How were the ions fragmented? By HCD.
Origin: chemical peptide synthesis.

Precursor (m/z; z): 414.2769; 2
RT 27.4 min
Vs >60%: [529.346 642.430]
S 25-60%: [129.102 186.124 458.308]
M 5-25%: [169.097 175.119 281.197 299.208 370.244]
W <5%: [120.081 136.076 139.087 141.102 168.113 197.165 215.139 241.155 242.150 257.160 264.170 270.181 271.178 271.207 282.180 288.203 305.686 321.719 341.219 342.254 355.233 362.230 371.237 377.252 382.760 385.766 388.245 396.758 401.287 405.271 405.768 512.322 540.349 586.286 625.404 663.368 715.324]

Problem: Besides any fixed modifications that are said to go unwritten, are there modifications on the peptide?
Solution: None to report.

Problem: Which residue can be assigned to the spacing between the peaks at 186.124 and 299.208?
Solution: The gap comes to 113.084. The residue that fits is leucine or isoleucine (L/I), residue mass 113.084.

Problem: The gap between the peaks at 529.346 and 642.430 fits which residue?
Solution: The interval measures 113.084 and matches leucine or isoleucine (L/I), residue mass 113.084.

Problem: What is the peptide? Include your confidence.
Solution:
1. GKLAGLLR	firm, 99%

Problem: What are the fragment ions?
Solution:
168.113 b2-H2O
169.097 b2-NH3
175.119 y1
186.124 b2
242.150 internal LAG
271.178 y2-NH3
281.197 b3-H2O
282.180 b3-NH3
288.203 y2
299.208 b3
321.719 y6^2
355.233 internal LAGL
370.244 b4
377.252 y7-NH3^2
385.766 y7^2
401.287 y3
405.271 p-H2O^2
458.308 y4
512.322 y5-NH3
529.346 y5
540.349 b6
625.404 y6-NH3
642.430 y6